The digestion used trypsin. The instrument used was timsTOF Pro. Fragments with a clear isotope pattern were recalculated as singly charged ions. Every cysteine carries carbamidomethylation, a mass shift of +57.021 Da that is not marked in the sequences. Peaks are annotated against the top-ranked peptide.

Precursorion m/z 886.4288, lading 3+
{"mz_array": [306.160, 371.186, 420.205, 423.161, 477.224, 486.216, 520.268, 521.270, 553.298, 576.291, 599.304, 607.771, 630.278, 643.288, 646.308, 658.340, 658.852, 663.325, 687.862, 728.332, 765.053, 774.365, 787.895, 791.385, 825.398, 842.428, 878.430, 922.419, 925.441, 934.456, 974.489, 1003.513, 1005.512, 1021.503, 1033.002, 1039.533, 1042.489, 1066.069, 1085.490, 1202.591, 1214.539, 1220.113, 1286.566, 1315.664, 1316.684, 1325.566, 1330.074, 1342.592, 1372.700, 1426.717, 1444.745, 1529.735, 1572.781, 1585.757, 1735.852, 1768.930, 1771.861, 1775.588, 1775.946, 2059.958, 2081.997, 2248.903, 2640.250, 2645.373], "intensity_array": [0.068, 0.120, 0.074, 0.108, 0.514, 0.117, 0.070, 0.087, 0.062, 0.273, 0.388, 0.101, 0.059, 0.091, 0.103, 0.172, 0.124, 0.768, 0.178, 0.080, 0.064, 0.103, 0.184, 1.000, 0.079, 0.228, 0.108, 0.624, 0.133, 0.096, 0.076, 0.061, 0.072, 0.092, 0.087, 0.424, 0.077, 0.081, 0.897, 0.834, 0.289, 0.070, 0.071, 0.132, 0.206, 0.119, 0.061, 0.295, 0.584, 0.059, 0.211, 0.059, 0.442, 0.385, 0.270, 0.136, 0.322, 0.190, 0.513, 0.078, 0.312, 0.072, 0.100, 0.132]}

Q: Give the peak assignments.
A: 306.16 (y2), 420.21 (y3), 477.22 (y4), 576.29 (y5), 663.33 (y6), 791.39 (y7), 922.42 (y8), 1085.49 (y9), 1214.54 (y10), 607.77 (y10^2+), 643.29 (y11^2+), 1342.59 (y12), 728.33 (y13^2+), 599.30 (b6), 825.40 (b8), 1039.53 (b9), 520.27 (b9^2+), 1202.59 (b10), 1315.66 (b11), 658.34 (b11^2+), 1372.70 (b12), 1572.78 (b14), 1735.85 (b15), 2082.00 (b18), 646.31 (y6-17), 774.37 (y7-17), 1325.57 (y12-17), 1426.72 (b13-17), 925.44 (b16-17^2+)

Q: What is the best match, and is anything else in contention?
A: LPEGTTPEK(+86.04)YLGAEYMQSVGNMR - 90%

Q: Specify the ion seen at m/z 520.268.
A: Assignment for m/z 520.268: b9^2+, i.e. the first 9 residues (LPEGTTPEK), charge 2+.

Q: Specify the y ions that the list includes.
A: y2, y3, y4, y5, y6, y7, y8, y9, y10, y11, y12 and y13.

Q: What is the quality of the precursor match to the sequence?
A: The theoretical value, m/z 886.4244, yields a relative error of +5.0 ppm.